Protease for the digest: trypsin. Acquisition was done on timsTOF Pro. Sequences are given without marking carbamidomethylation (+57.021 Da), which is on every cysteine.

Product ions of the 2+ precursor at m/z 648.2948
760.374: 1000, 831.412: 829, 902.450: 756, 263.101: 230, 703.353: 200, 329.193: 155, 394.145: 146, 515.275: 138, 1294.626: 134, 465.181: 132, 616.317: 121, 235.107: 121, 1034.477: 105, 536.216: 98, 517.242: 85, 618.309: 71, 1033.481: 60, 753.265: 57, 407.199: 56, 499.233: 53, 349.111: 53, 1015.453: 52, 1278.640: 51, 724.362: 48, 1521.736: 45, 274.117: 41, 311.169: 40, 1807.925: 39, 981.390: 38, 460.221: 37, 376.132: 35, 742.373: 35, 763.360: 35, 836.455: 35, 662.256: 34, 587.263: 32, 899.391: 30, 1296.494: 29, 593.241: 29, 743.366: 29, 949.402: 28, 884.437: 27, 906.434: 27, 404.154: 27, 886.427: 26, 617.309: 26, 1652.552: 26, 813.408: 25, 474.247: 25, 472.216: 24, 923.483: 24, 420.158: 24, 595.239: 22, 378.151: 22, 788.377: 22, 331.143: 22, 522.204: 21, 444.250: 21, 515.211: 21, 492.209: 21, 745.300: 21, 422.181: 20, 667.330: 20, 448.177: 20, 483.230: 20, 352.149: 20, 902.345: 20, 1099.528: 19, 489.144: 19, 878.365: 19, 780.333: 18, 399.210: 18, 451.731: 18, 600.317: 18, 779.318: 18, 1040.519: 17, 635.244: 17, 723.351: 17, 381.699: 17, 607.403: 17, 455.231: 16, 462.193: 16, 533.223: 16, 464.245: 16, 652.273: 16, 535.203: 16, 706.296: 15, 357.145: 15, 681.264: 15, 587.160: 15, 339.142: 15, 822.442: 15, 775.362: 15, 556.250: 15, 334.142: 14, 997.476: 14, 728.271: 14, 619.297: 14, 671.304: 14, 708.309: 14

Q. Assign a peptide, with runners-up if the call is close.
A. DFMAAGSTWPGR (prob. 0.99)

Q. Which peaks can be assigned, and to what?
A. 235.11 a2, 263.10 b2, 329.19 y3, 331.14 MAAG internal, 376.13 b3-H2O, 394.15 b3, 407.20 y8-H2O++, 451.73 y9++, 465.18 b4, 472.22 STWP internal, 515.28 y4, 517.24 y10++, 536.22 b5, 593.24 b6, 616.32 y5, 662.26 b7-H2O, 703.35 y6, 742.37 y7-H2O, 760.37 y7, 813.41 y8-H2O, 831.41 y8, 884.44 y9-H2O, 902.45 y9, 949.40 b9-H2O, 1033.48 y10